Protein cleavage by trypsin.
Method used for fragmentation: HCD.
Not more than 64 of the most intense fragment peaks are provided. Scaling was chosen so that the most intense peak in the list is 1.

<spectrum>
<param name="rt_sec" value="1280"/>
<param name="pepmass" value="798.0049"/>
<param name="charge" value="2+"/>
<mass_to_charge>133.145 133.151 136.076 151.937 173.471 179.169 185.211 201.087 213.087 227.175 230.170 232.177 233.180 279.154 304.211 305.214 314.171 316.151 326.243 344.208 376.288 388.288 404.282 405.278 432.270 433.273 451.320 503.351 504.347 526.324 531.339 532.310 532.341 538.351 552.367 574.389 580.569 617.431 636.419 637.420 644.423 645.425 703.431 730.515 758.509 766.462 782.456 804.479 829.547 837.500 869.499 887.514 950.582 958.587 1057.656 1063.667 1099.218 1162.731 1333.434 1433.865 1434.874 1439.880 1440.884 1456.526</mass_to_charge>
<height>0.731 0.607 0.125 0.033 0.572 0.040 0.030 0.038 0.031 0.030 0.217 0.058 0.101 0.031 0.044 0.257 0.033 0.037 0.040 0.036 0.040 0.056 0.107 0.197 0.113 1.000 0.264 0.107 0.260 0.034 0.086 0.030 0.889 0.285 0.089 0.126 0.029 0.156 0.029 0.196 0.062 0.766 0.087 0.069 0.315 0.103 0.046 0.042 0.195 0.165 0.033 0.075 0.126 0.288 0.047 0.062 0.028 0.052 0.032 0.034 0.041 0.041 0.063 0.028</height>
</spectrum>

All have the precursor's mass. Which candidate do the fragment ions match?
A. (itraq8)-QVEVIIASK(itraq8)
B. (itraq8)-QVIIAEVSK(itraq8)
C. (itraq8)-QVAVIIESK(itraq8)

(itraq8)-QVIIAEVSK(itraq8) (B). Matched b and y fragment ions: 7 for A, 15 for B and 7 for C.

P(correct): 99%
Peak annotations: 433.27 (b_1); 532.34 (b_2); 645.43 (b_3); 758.51 (b_4); 958.59 (b_6); 538.35 (y_2); 451.32 (y_1); 504.35 (a_2); 305.21 (whole tag); 405.28 (a_1); 637.42 (y_3); 829.55 (b_5); 837.50 (y_5); 617.43 (a_3); 950.58 (y_6); 766.46 (y_4); 730.52 (a_4); 1063.67 (y_7); 1162.73 (y_8); 1057.66 (b_7); 326.24 (internal-VII); 201.09 (internal-AE); 316.15 (internal-EVS); 314.17 (internal-IAE); 227.18 (internal-II)